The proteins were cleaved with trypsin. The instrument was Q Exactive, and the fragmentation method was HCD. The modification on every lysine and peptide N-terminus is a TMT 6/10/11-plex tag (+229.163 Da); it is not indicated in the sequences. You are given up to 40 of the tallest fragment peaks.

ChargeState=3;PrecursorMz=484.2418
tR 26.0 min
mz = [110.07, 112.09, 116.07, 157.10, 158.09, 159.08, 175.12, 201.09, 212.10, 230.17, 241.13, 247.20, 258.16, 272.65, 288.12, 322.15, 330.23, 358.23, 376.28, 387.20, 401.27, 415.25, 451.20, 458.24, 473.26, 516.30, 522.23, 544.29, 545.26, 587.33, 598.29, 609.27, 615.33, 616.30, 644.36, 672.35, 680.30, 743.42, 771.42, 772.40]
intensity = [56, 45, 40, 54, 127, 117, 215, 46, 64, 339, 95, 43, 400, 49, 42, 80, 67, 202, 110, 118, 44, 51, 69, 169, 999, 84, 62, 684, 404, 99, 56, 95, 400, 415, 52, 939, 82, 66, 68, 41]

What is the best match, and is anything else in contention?
QDAAGVASAEM[Oxidation]R - 99%

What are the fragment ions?
m/z 112.09: imm(R-17)
m/z 157.10: GV internal
m/z 158.09: y1-17
m/z 159.08: AS internal
m/z 175.12: y1
m/z 201.09: AE internal
m/z 230.17: whole tag
m/z 258.16: y2-64
m/z 288.12: SAE internal
m/z 322.15: y2
m/z 330.23: a1
m/z 358.23: b1
m/z 387.20: y3-64
m/z 451.20: y3
m/z 458.24: y4-64
m/z 473.26: b2
m/z 516.30: a3
m/z 522.23: y4
m/z 544.29: b3
m/z 545.26: y5-64
m/z 587.33: a4
m/z 609.27: y5
m/z 615.33: b4
m/z 616.30: y6-64
m/z 644.36: a5
m/z 672.35: b5
m/z 680.30: y6
m/z 743.42: a6
m/z 771.42: b6

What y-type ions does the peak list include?
y1, y2, y3, y4, y5 and y6.